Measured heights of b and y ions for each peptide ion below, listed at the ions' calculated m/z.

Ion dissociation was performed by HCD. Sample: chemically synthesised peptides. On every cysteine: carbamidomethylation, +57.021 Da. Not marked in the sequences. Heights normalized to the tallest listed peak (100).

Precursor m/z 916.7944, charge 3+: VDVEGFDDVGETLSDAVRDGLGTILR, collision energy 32
175.119   31 [y1]
215.103   50 [b2]
288.203   8 [y2]
314.171   29 [b3]
443.214   12 [b4]
585.851   36 [y11++]
647.304   8 [b6]
729.462   67 [y7]
743.423   11 [y14++]
793.947   24 [y15++]
844.489   16 [y8]
858.468   16 [y16++]
886.979   100 [y17++]
936.513   51 [y18++]
994.026   51 [y19++]
1051.540   54 [y20++]
1125.074   28 [y21++]
1153.585   75 [y22++]
1218.106   33 [y23++]

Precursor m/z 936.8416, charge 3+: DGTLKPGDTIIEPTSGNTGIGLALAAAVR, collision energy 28
175.119   12 [y1]
274.103   11 [b3]
274.187   4 [y2]
345.224   14 [y3]
387.187   11 [b4]
416.262   18 [y4]
487.299   24 [y5]
499.761   7 [b10++]
515.282   8 [b5]
556.303   6 [b11++]
600.383   22 [y6]
612.335   9 [b6]
620.825   4 [b12++]
671.420   36 [y7]
784.504   16 [y8]
784.941   84 [y17++]
841.525   100 [y9]
849.463   11 [y18++]
885.431   17 [b9]
899.447   17 [b18++]
927.958   13 [b19++]
954.609   16 [y10]
984.500   5 [b20++]
998.515   38 [b10]
1011.631   40 [y11]
1111.599   28 [b11]
1161.613   5 [b24++]
1226.722   11 [y13]
1240.642   69 [b12]
1370.775   9 [y15]
1438.742   5 [b14]
1568.875   25 [y17]

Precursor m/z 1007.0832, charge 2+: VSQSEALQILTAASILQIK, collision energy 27
147.113   4 [y1]
260.197   13 [y2]
315.166   5 [b3]
388.255   17 [y3]
402.198   7 [b4]
501.340   25 [y4]
531.241   8 [b5]
602.278   16 [b6]
614.424   7 [y5]
701.456   31 [y6]
715.362   20 [b7]
772.493   39 [y7]
843.421   16 [b8]
843.530   26 [y8]
944.578   68 [y9]
956.505   38 [b9]
1057.662   100 [y10]
1069.589   15 [b10]
1170.746   62 [y11]
1241.674   3 [b12]
1298.804   65 [y12]
1312.711   7 [b13]
1411.888   35 [y13]
1482.925   27 [y14]
1512.827   2 [b15]
1625.911   2 [b16]
1699.000   11 [y16]

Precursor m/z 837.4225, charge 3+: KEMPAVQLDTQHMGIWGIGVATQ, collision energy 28
147.076   100 [y1]
248.124   37 [y2]
258.145   4 [b2]
319.161   8 [y3]
389.185   8 [b3]
656.344   5 [b6]
783.874   7 [b14++]
831.436   38 [y8]
840.416   18 [b15++]
933.456   7 [b16++]
961.966   29 [b17++]
1012.513   8 [b9]
1018.508   23 [b18++]
1047.019   32 [b19++]
1096.553   19 [b20++]
1132.072   8 [b21++]
1132.582   13 [y11]
1182.596   11 [b22++]

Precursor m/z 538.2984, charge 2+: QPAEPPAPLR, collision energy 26
175.119   3 [y1]
226.119   1 [b2]
277.176   2 [y5++]
325.703   63 [y6++]
385.256   7 [y3]
426.198   2 [b4]
456.293   1 [y4]
474.269   3 [y9++]
553.346   14 [y5]
650.398   100 [y6]
779.441   2 [y7]
850.478   12 [y8]

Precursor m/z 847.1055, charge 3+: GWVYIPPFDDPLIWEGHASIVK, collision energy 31
147.113   14 [y1]
246.181   11 [y2]
343.176   7 [b3]
359.265   5 [y3]
446.297   8 [y4]
506.240   5 [b4]
513.772   9 [y9++]
570.314   7 [y10++]
654.393   7 [y6]
675.382   13 [y12++]
711.415   24 [y7]
716.377   55 [b6]
732.896   7 [y13++]
790.409   9 [y14++]
840.457   28 [y8]
863.944   5 [y15++]
912.470   100 [y16++]
960.498   4 [b8]
1026.537   68 [y9]
1075.525   5 [b9]
1139.621   20 [y10]
1190.552   9 [b10]
1252.705   6 [y11]
1349.758   26 [y12]
1400.688   7 [b12]
1464.785   4 [y13]
1579.812   7 [y14]
1823.933   6 [y16]

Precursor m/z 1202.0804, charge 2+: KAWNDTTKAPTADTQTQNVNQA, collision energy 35
200.139   9 [b2]
218.114   22 [y2]
332.156   51 [y3]
386.219   28 [b3]
431.225   8 [y4]
500.262   13 [b4]
545.268   14 [y5]
615.289   64 [b5]
673.326   15 [y6]
700.844   6 [b13++]
716.336   26 [b6]
751.368   8 [b14++]
774.374   9 [y7]
815.397   12 [b15++]
817.384   47 [b7]
844.416   10 [y16++]
865.921   17 [b16++]
902.433   4 [y8]
929.950   21 [b17++]
945.479   65 [b8]
986.972   38 [b18++]
1003.480   4 [y9]
1016.516   100 [b9]
1036.506   24 [b19++]
1093.527   14 [b20++]
1113.569   5 [b10]
1157.557   8 [b21++]
1214.616   7 [b11]
1285.654   9 [b12]
1387.645   7 [y13]
1400.680   9 [b13]

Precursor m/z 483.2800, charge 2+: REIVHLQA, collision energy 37
218.114   11 [y2]
286.151   3 [b2]
318.185   82 [b5++]
331.198   2 [y3]
374.727   8 [b6++]
399.235   7 [b3]
438.756   7 [b7++]
468.257   2 [y4]
498.303   100 [b4]
635.362   91 [b5]
748.446   17 [b6]

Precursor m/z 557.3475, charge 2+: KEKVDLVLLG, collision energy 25
189.123   53 [y2]
258.145   1 [b2]
302.207   17 [y3]
357.213   2 [b6++]
386.240   2 [b3]
401.276   2 [y4]
406.747   13 [b7++]
463.289   100 [b8++]
485.308   5 [b4]
514.360   1 [y5]
519.832   79 [b9++]
600.335   4 [b5]
713.419   12 [b6]
812.488   43 [b7]
856.550   2 [y8]
925.572   95 [b8]
985.593   3 [y9]

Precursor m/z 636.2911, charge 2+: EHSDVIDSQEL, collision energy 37
132.102   31 [y1]
261.145   4 [y2]
267.109   52 [b2]
341.164   2 [b6++]
354.141   10 [b3]
398.677   4 [b7++]
469.168   40 [b4]
568.236   100 [b5]
681.320   40 [b6]
796.347   33 [b7]
883.379   10 [b8]
1011.438   8 [b9]
1140.480   2 [b10]

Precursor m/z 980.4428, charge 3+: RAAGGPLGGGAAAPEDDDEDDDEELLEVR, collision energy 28
175.119   13 [y1]
274.187   18 [y2]
299.183   3 [b3]
340.696   3 [b8++]
369.206   4 [b9++]
397.717   34 [b10++]
403.230   28 [y3]
413.226   5 [b5]
433.236   60 [b11++]
468.754   35 [b12++]
504.273   10 [b13++]
516.314   16 [y4]
623.362   16 [b7]
629.398   13 [y5]
680.384   8 [b8]
737.405   8 [b9]
758.441   9 [y6]
794.427   21 [b10]
865.464   26 [b11]
887.483   10 [y7]
936.501   33 [b12]
966.895   78 [y16++]
1002.414   12 [y17++]
1007.538   100 [b13]
1117.537   11 [y9]
1232.564   16 [y10]
1361.607   10 [y11]
1476.634   7 [y12]
1591.661   3 [y13]
1706.688   6 [y14]
1932.783   13 [y16]

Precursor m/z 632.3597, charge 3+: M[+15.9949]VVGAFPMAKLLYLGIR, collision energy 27
175.119   2 [y1]
247.111   23 [b2]
345.224   3 [y3]
346.180   17 [b3]
403.201   1 [b4]
458.309   2 [y4]
474.238   1 [b5]
488.321   1 [y8++]
523.840   1 [y9++]
581.312   1 [b11++]
589.360   1 [y10++]
621.372   7 [y5]
637.886   28 [y11++]
711.421   13 [y12++]
734.456   9 [y6]
746.939   6 [y13++]
775.450   79 [y14++]
824.984   100 [y15++]
847.540   8 [y7]
874.518   6 [y16++]
920.437   1 [b9]
975.635   4 [y8]
1046.672   3 [y9]
1177.713   1 [y10]
1274.765   9 [y11]

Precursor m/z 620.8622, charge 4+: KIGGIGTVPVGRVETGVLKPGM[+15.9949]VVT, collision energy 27
120.066   35 [y1]
219.134   11 [y2]
242.186   4 [b2]
314.195   4 [b7++]
363.729   3 [b8++]
412.255   1 [b9++]
412.259   1 [b13+++]
430.749   1 [y8++]
469.313   4 [b5]
526.335   3 [b6]
568.351   3 [b12++]
585.666   5 [y17+++]
619.312   6 [y6]
627.382   31 [b7]
671.378   1 [y20+++]
682.406   4 [b14++]
721.749   35 [b22+++]
726.451   28 [b8]
732.930   3 [b15++]
747.407   4 [y7]
754.772   100 [b23+++]
761.441   15 [b16++]
779.935   3 [y15++]
787.794   37 [b24+++]
810.975   21 [b17++]
829.469   3 [y16++]
860.491   4 [y8]
867.517   46 [b18++]
877.995   32 [y17++]
931.565   5 [b19++]
1008.602   4 [b21++]

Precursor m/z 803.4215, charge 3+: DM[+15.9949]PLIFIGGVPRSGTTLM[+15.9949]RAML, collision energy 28
132.102   13 [y1]
263.070   35 [b2]
263.142   4 [y2]
360.122   6 [b3]
473.206   20 [b4]
586.291   14 [b5]
637.316   6 [y5]
675.355   11 [y12++]
728.884   7 [b14++]
753.400   14 [y14++]
781.911   52 [y15++]
838.453   36 [y16++]
846.443   10 [b7]
911.987   100 [y17++]
968.529   61 [y18++]
1025.071   13 [y19++]
1073.597   77 [y20++]